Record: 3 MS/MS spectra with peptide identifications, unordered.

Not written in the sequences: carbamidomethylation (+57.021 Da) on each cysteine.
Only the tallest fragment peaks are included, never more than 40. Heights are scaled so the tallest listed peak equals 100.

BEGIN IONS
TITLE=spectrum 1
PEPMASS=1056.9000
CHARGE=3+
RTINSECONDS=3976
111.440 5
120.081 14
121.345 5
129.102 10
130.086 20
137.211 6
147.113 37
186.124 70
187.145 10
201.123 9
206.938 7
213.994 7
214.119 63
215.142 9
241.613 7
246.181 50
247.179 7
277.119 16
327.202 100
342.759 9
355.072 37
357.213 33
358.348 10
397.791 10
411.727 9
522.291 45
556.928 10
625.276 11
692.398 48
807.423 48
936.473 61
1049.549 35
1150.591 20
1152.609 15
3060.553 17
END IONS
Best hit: EKNVLIFDLGGGTFDVSILTIEDGIFEVK [90%]
Matched peaks: F immonium = 120.081; y1-H2O = 129.102; y1-NH3 = 130.086; y1 = 147.113; int. NV-CO = 186.124; int. SI = 201.123; int. NV = 214.119; y2 = 246.181; int. FE = 277.119; int. NVL = 327.202; y3-H2O = 357.213; y4 = 522.291; y6 = 692.398; y7 = 807.423; y8 = 936.473; y9 = 1049.549; y10 = 1150.591

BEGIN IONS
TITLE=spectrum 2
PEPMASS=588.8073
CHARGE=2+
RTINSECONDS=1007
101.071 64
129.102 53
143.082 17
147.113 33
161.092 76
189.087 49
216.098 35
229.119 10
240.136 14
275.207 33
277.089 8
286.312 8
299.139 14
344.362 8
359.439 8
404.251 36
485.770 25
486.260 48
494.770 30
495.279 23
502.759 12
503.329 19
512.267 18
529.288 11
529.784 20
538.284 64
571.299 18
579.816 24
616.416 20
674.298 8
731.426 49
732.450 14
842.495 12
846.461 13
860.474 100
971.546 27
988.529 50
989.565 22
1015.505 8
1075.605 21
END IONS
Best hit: TSQEDLVEKK [99%]
Matched peaks: Q immonium = 101.071; y1-H2O = 129.102; y1 = 147.113; a2 = 161.092; b2 = 189.087; int. SQ = 216.098; int. DL = 229.119; y2 = 275.207; b3-H2O = 299.139; y3 = 404.251; y8-H2O^2+ = 485.770; y8-NH3^2+ = 486.260; y8^2+ = 494.770; y4 = 503.329; y9-H2O^2+ = 529.288; y9^2+ = 538.284; b6 = 674.298; y6 = 731.426; y7 = 860.474; y8 = 988.529

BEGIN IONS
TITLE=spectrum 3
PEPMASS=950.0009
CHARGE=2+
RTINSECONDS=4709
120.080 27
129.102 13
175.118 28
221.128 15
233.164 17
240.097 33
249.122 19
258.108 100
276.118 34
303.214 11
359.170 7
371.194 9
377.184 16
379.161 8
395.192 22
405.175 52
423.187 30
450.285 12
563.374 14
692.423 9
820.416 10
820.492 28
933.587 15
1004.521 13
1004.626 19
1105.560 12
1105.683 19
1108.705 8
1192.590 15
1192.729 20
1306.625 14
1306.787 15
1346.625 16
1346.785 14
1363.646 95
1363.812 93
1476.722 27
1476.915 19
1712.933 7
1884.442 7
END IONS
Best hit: SSTFIGNSTAIQELFKR [90%]
Matched peaks: F immonium = 120.080; y1 = 175.118; b3-H2O = 258.108; b3 = 276.118; y2 = 303.214; int. IQE = 371.194; a4 = 395.192; b4-H2O = 405.175; b4 = 423.187; y3 = 450.285; y4 = 563.374

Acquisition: Sample from Homo sapiens. These are HCD spectra.